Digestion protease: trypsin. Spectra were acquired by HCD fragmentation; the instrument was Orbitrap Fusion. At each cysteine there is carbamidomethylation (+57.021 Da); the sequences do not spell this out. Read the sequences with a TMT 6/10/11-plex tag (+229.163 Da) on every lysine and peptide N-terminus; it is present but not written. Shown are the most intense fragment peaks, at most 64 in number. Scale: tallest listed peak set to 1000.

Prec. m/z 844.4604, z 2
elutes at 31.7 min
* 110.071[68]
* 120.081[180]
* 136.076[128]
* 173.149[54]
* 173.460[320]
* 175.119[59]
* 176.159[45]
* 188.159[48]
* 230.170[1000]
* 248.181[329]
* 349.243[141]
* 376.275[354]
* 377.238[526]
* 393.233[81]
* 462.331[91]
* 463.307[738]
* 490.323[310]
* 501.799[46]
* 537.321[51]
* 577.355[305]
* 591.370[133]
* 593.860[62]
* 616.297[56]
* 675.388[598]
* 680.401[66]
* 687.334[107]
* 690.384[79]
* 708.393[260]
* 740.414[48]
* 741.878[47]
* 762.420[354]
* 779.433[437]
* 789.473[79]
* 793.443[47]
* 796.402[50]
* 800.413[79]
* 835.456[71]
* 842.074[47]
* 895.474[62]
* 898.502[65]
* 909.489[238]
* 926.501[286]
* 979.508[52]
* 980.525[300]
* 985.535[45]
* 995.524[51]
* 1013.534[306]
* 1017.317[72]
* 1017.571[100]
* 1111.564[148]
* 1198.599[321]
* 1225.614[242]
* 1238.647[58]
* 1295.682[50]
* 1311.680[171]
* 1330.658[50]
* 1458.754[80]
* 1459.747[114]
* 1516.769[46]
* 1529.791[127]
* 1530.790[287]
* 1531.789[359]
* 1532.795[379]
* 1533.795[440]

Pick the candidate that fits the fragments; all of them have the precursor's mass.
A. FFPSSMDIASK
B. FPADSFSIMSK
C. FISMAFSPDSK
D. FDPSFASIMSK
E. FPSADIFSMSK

Choice C, FISMAFSPDSK. The matched b and y ions number 7 for A, 5 for B, 17 for C, 5 for D and 5 for E.

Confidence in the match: 0.99
Fragment annotation:
230.170  tag ion
463.307  y2
675.388  y4
377.238  b1
779.433  b5
376.275  y1
762.420  y5
1198.599  y9
490.323  b2
1013.534  b7
577.355  b3
980.525  y7
926.501  b6
708.393  b4
1225.614  b9
909.489  y6
120.081  F immonium
1311.680  y10
1111.564  y8
349.243  a1
462.331  a2
690.384  b4-H2O
835.456  parent-H2O 2+
680.401  a4
898.502  a6
995.524  b7-H2O
985.535  a7